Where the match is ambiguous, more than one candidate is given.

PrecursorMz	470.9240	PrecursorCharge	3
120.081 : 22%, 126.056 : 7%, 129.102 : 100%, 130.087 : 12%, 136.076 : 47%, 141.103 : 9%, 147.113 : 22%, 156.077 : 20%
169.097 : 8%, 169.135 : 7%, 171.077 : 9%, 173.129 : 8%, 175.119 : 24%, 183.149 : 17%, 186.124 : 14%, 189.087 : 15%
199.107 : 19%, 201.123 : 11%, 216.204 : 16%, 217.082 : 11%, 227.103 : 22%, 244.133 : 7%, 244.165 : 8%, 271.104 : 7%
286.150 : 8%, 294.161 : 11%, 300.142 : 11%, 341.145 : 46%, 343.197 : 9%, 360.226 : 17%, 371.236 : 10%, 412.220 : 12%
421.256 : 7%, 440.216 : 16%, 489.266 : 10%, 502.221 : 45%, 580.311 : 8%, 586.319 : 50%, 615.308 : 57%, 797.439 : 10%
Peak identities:
ion	m/z
y1	147.113
y3	360.226
y4	489.266
y5	586.319
b2	217.082
b4	502.221
b5	615.308
y1-18	129.102
y1-17	130.087
y3-17	343.197
a2	189.087
internal PEN	341.145
internal PENV	440.216
Best hit: SEERLPIPENVK [99%]
Precursor error: -0.9 ppm; Share of listed intensity explained: 53%; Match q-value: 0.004; Cleavage: one end was not made by the enzyme; Residues whose order the peaks leave open: S1-E2, E3-R4, P6-I7, N10-V11

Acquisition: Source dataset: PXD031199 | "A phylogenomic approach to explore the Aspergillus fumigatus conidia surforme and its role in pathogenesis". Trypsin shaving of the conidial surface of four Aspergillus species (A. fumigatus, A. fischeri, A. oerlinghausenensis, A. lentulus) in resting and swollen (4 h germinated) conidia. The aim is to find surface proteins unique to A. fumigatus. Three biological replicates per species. The proteins had been digested by trypsin. Data were collected on Q Exactive HF.